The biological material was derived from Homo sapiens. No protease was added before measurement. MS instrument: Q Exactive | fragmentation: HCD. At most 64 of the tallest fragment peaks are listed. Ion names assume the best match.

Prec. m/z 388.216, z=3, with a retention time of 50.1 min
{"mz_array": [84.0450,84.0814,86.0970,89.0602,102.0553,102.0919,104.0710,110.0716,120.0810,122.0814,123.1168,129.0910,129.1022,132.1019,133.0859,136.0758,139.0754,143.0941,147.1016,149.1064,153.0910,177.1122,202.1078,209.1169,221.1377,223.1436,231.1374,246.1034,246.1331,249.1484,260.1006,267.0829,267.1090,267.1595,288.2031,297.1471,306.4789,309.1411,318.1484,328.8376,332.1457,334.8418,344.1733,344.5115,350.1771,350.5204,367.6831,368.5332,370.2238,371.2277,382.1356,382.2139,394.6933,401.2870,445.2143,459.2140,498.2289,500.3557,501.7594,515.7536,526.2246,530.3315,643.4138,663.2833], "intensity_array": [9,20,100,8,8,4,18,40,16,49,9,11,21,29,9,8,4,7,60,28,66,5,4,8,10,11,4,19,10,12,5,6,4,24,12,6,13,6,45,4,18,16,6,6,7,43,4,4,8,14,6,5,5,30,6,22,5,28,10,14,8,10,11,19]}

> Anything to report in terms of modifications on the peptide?
Yes, this peptide carries cyclisation to pyroglutamate on the N-terminus.

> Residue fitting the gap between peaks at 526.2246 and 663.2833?
That is a gap of 137.0587, so it matches histidine (H) (residue mass 137.0589).

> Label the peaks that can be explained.
* 132.1019 = y1 +L
* 288.2031 = y2 +R
* 401.2870 = y3 +L
* 500.3557 = y4 +V
* 526.2246 = b4
* 663.2833 = b5 +H
* 332.1457 = b5²⁺
* 84.0450 = a1
* 498.2289 = a4
* 382.2139 = precursor-H2O³⁺
* 86.0970 = imm L/I
* 102.0553 = imm E
* 110.0716 = imm H

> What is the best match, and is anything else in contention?
(pyro)-QEREHVLRL
Confidence: 99%